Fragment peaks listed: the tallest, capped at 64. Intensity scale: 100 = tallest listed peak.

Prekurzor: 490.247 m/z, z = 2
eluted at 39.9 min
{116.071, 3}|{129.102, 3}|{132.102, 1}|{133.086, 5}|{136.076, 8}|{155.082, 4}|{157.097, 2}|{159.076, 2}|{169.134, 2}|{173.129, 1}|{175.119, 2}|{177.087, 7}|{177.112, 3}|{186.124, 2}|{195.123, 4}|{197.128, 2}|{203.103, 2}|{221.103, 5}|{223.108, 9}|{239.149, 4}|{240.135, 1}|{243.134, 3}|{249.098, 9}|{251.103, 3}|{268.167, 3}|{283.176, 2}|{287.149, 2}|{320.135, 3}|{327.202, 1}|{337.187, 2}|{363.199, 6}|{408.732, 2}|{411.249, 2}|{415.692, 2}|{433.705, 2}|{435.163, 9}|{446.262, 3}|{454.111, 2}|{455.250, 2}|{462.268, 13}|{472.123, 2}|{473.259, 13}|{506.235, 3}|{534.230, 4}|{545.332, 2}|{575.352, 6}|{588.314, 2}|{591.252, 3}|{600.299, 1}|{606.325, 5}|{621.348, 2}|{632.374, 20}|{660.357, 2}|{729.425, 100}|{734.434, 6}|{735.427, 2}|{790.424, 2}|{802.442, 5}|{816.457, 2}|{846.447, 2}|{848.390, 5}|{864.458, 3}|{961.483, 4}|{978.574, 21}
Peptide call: (pyro)-QHADVGKEL (fairly confident, 90%)
Mods: cyclisation to pyroglutamate on the N-terminus; Elemental formula: C42H66N12O15; Calculated mass: 978.4771 Da; Matched intensity: 15%; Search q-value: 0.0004; Protein: Fanconi anemia group D2 protein (FANCD2, Q9BXW9); Location: 223-231; Protein's organism: Homo sapiens; Observed mass: 978.479 Da
Fragment ions: 132.102 [y1] | 446.262 [y4] | 545.332 [y5] | 660.357 [y6] | 249.098 [b2] | 320.135 [b3] | 435.163 [b4] | 534.230 [b5] | 591.252 [b6] | 848.390 [b8] | 243.134 [y2-18] | 415.692 [b8-18^2] | 221.103 [a2] | 506.235 [a5]
Probable co-eluting peptide: YSPGIVSTR (2+), giving 175.119 [y1] | 251.103 [b2] | 363.199 [y3] | 462.268 [y4] | 575.352 [y5] | 632.374 [y6] | 729.425 [y7] | 816.457 [y8]

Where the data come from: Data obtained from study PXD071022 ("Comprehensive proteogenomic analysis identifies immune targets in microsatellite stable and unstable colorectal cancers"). Sampled organism(s): Homo sapiens. Sample details: material: primary tumor tissue (colon); clinical group: colorectal adenocarcinoma; extract: HLA class I peptides (W6/32 immunoprecipitation). There was no protease digestion in this experiment. Mass spectrometer: Orbitrap Ascend.